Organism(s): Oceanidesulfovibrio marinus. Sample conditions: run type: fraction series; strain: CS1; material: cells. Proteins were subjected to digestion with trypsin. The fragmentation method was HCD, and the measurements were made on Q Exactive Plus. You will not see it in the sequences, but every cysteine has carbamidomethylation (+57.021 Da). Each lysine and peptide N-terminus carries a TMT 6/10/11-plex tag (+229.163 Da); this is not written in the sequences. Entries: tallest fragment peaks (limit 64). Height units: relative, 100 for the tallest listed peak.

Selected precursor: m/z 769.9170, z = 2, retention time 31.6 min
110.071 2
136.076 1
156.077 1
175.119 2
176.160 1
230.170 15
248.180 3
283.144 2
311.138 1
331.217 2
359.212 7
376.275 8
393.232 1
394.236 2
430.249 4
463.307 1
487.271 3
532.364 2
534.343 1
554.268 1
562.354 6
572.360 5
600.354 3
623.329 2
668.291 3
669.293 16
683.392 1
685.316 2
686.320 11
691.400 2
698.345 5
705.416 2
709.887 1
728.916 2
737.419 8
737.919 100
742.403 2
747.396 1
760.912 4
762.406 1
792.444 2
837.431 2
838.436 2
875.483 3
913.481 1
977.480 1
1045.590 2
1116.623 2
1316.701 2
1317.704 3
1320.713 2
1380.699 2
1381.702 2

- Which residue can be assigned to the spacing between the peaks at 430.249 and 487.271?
  Measured gap 57.022 versus residue mass 57.021: a match to glycine (G).

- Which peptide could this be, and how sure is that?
  #1 EAGIM[Oxidation]TEWK (very strong)

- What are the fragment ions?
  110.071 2 ?
136.076 1 ?
156.077 1 ?
175.119 2 ?
176.160 1 ?
230.170 15 cleaved tag
248.180 3 ?
283.144 2 ?
311.138 1 ?
331.217 2 a(1)
359.212 7 b(1)
376.275 8 y(1)
393.232 1 ?
394.236 2 ?
430.249 4 b(2)
463.307 1 ?
487.271 3 b(3)
532.364 2 ?
534.343 1 ?
554.268 1 ?
562.354 6 y(2)
572.360 5 a(4)
600.354 3 b(4)
623.329 2 ?
668.291 3 ?
669.293 16 ?
683.392 1 b(5)-CH4SO
685.316 2 ?
686.320 11 ?
691.400 2 y(3)
698.345 5 ?
705.416 2 ?
709.887 1 ?
728.916 2 ?
737.419 8 ?
737.919 100 parent-CH4SO++
742.403 2 ?
747.396 1 b(5)
760.912 4 parent-H2O++
762.406 1 ?
792.444 2 y(4)
837.431 2 ?
838.436 2 ?
875.483 3 y(5)-CH4SO
913.481 1 b(7)-CH4SO
977.480 1 b(7)
1045.590 2 y(7)-CH4SO
1116.623 2 y(8)-CH4SO
1316.701 2 ?
1317.704 3 ?
1320.713 2 ?
1380.699 2 ?
1381.702 2 ?

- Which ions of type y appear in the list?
  y1, y2, y3 and y4.